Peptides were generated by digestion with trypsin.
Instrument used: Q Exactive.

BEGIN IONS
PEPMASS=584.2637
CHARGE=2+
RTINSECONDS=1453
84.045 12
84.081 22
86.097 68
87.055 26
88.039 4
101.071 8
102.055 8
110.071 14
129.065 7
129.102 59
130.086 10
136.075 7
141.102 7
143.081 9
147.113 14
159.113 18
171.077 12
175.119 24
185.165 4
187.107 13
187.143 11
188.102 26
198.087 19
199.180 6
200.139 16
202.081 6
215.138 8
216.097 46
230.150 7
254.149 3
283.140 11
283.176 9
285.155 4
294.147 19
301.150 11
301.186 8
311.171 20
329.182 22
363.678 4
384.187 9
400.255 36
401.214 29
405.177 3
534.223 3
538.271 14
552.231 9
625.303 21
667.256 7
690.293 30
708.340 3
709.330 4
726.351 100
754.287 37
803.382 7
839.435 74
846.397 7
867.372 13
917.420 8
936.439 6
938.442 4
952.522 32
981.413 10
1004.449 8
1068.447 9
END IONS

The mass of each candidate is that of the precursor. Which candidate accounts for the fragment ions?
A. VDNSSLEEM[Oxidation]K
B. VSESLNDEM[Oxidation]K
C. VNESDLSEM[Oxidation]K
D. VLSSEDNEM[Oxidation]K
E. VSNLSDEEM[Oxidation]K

Candidate E, VSNLSDEEM[Oxidation]K.

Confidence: 99%
Ions assigned: Imm-E-H2O at 84.045; Imm-K-NH3 at 84.081; Imm-L/I at 86.097; Imm-N at 87.055; Imm-D at 88.039; Imm-E at 102.055; y(1)-H2O at 129.102; y(1)-NH3 at 130.086; y(1) at 147.113; a(2) at 159.113; b(2) at 187.107; y(2)-CH4SO at 230.150; b(3)-H2O at 283.140; y(2) at 294.147; b(3) at 301.150; y(3)-H2O at 405.177; y(4)-H2O at 534.223; y(4) at 552.231; y(5) at 667.256; y(6)-CH4SO at 690.293; y(6) at 754.287; y(7) at 867.372; y(8)-CH4SO at 917.420; y(8) at 981.413; y(9)-CH4SO at 1004.449; y(9) at 1068.447